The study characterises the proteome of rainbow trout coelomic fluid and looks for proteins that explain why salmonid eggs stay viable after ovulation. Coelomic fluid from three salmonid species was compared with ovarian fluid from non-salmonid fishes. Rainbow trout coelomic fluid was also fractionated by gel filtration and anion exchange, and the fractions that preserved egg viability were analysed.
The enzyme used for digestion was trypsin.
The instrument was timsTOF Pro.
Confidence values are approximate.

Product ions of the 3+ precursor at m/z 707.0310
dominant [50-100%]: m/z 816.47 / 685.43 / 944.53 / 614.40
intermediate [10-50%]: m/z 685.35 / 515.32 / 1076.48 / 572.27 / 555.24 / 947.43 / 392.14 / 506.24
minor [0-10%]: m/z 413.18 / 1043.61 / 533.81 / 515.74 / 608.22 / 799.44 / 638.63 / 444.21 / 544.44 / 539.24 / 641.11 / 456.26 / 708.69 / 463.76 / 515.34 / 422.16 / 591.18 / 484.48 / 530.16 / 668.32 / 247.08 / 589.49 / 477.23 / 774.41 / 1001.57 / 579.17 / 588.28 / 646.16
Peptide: TDINQLFDEVQMAVQLVR
Reliability: almost certain
Mods: none; Molecular formula: C92H151N25O30S; Monoisotopic mass: 2118.0779 Da; Precursor mass error: -3.2 ppm; Matched intensity: 70%; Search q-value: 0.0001; Residues whose order the peaks leave open: T1-N4, F7-D8, Q15-R18
Peak labels:
- b4, 444.21
- y4, 515.32
- b5-NH3, 555.24
- b5, 572.27
- y5, 614.40
- b6-NH3, 668.32
- b6, 685.35
- y6, 685.43
- y13++, 774.41
- y7-NH3, 799.44
- y7, 816.47
- y8, 944.53
- b8, 947.43
- y9, 1043.61
- b9, 1076.48